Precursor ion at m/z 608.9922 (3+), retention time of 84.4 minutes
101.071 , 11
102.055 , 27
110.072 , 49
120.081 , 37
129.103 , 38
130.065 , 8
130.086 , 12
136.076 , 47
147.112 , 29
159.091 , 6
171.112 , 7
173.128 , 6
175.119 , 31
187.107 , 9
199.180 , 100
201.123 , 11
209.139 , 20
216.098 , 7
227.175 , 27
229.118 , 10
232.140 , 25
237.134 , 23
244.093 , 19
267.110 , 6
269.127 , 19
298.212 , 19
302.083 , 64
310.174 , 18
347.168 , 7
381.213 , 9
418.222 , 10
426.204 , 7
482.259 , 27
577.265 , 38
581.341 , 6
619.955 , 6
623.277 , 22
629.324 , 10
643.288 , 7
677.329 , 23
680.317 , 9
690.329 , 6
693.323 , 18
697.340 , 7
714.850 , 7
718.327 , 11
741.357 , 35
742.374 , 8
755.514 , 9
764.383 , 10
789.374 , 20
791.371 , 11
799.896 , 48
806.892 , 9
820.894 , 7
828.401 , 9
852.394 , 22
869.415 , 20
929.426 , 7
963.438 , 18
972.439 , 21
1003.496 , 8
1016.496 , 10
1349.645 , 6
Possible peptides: {"LIAVGAFHNLALEEDGR": 0.99}
Calculated mass: 1823.9530 Da; Matched intensity: 38%
Peak annotations: 102.055 (immonium E); 110.072 (immonium H); 120.081 (immonium F); 175.119 (y(1)); 199.180 (a(2)); 227.175 (b(2)); 232.140 (y(2)); 298.212 (b(3)); 347.168 (y(3)); 677.329 (y(12)-H2O++); 714.850 (y(13)++); 718.327 (y(6)); 764.383 (y(14)++); 789.374 (y(7)); 799.896 (y(15)++); 1016.496 (y(9))

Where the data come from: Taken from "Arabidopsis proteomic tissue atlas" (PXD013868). In terms of species, the sample is from Arabidopsis thaliana. Experimental condition: strain: Columbia-0; genotype: wild type. Digested with trypsin. Which instrument and fragmentation? Q Exactive HF and HCD.